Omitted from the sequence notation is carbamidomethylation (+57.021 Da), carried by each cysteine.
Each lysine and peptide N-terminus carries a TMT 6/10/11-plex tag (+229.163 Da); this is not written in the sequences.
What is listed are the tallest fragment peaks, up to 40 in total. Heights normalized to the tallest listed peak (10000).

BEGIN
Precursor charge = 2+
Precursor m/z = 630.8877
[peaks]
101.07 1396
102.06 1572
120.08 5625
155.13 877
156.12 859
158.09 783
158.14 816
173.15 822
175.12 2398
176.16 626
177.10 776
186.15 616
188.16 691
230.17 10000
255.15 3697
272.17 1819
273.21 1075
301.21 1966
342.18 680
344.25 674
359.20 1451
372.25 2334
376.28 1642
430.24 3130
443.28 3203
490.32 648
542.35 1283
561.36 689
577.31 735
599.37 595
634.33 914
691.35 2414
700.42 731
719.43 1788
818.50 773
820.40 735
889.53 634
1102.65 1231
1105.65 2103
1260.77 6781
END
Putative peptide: AAAVGTANK
Probability correct: 99%
Elemental formula: C49[13C]8H99N13[15N]2O16
Theoretical neutral mass: 1259.7603 Da
Precursor error: +0.4 ppm
Backbone bonds with an ion: 8 of 8
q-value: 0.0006
Protein match: Vinculin (VCL, P18206)
Position in protein: 647-655
Neutral mass: 1259.761 Da
Order taken from the database: none
Fragment ions: y1 +K at 376.28 | y2 +N at 490.32 | y3 +A at 561.36 | y5 +GT at 719.43 | y6 +V at 818.50 | y7 +A at 889.53 | b1 +A at 301.21 | b2 +A at 372.25 | b3 +A at 443.28 | b4 +V at 542.35 | b5 +G at 599.37 | b6 +T at 700.42 | a1 at 273.21 | a2 at 344.25 | precursor at 1260.77 | intact tag at 230.17

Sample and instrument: The sample material stems from Homo sapiens. Digestion protease: trypsin. The experiment used Q Exactive HF-X as its mass spectrometer. Fragments with a clear isotope pattern were recalculated as singly charged ions.